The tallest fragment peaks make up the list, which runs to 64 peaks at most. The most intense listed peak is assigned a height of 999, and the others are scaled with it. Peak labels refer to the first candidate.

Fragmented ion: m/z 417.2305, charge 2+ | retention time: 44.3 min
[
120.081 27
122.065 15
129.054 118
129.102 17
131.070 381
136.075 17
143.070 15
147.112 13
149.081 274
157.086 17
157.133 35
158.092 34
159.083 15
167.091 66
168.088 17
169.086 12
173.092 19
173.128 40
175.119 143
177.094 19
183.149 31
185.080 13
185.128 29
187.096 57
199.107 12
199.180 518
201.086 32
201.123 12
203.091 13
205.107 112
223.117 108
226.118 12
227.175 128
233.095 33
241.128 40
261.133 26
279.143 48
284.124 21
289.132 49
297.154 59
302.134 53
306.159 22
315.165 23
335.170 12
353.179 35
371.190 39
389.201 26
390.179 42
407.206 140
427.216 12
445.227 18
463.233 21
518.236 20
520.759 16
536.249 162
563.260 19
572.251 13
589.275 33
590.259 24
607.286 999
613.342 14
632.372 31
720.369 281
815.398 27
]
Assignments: 607.29 y5, 199.18 a2, 720.37 y6, 536.25 y4, 175.12 y1, 407.21 y3, 227.18 b2, 302.13 internal-AET, 289.13 y2-NH3, 390.18 y3-NH3, 157.13 internal-LA-CO, 158.09 y1-NH3, 233.10 internal-TM, 589.28 y5-H2O, 201.09 internal-AE, 185.13 internal-LA, 590.26 y5-NH3, 306.16 y2, 284.12 internal-AET-H2O, 518.24 y4-H2O, 173.09 internal-AE-CO
Best hit: LLAETMR (confidence 99%)
Calculated mass: 832.4477 Da; Mass error: -1.5 ppm; Intensity explained: 60%; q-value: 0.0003; Species: Marchantia polymorpha; Observed mass: 832.446 Da

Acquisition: Species of origin: Marchantia polymorpha. Cleavage enzyme: trypsin. Data were collected with HCD fragmentation on Orbitrap Exploris 480.